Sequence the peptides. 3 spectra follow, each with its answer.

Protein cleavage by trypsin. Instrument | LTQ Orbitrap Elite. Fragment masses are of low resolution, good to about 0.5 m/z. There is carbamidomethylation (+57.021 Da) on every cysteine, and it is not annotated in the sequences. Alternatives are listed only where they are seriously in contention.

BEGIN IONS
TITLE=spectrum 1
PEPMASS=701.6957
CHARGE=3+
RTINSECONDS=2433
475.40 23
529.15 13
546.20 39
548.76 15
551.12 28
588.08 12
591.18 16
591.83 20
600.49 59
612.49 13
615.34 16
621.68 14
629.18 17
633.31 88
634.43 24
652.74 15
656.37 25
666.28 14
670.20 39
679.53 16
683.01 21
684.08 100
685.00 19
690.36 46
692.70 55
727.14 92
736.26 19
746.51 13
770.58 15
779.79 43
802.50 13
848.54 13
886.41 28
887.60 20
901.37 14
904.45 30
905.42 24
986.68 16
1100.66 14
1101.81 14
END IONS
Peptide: KINTSEEVAQVGTISANGER
Probability: 0.90
Competing matches: none found
Chemical formula: C86H147N27O34; Theoretical neutral mass: 2102.0604 Da; Backbone bonds with an ion: 9 of 19; Precursor neutral mass: 2102.065 Da
Assigned peaks:
  727.14 b14-H2O 2+
  633.31 y6
  600.49 b11 2+
  779.79 b15 2+
  546.20 y5
  904.45 y9
  886.41 y9-H2O
  551.12 b10 2+
  656.37 b6-NH3
  634.43 y6 13C
  475.40 y4
  887.60 y9-H2O 13C
  736.26 b14 2+
  629.18 b12 2+
  679.53 b13 2+
  615.34 y6-H2O
  770.58 b15-H2O 2+
  1100.66 b10
  901.37 b8
  529.15 y5-NH3
  802.50 b7
  746.51 y7

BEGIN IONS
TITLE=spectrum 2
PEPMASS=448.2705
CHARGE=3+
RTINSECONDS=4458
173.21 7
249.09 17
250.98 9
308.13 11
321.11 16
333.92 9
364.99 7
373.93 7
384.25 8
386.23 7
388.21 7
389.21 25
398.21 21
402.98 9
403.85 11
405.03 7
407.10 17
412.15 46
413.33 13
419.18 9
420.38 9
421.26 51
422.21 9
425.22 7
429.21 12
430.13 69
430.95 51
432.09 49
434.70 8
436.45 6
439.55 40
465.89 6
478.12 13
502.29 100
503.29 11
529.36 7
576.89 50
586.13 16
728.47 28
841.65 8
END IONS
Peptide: TAIILDTILNQK
Probability: 0.90
Competing matches: none found
Chemical formula: C60H107N15O19; Theoretical neutral mass: 1341.7868 Da; Backbone bonds with an ion: 5 of 11; Precursor neutral mass: 1341.790 Da
Assigned peaks:
  502.29 y4
  421.26 b8 2+
  412.15 b8-H2O 2+
  728.47 b7
  389.21 y3
  586.13 y10 2+
  478.12 b9 2+
  503.29 y4 13C
  308.13 y5 2+
  841.65 b8
  173.21 b2
  364.99 b7 2+
  529.36 y9 2+

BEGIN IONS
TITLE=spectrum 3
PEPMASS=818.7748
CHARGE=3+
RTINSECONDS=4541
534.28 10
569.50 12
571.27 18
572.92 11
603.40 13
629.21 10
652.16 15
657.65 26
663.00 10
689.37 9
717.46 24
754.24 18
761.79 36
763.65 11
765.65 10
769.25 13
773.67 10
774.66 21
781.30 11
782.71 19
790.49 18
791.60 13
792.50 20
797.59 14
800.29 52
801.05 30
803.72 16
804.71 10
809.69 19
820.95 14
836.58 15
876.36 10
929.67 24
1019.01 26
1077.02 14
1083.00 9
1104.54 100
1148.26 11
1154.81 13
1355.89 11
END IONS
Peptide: ALGEKAEAELEGVDILVNNAGITK
Probability: 0.90
Competing matches: none found
Chemical formula: C106H180N28O38; Theoretical neutral mass: 2453.3013 Da; Backbone bonds with an ion: 8 of 23; Precursor neutral mass: 2453.303 Da
Assigned peaks:
  1104.54 b22 2+
  1019.01 b20 2+
  657.65 y13 2+
  717.46 y7
  929.67 y9
  571.27 b11 2+
  1154.81 b23 2+
  603.40 y6
  763.65 b15 2+
  629.21 y12 2+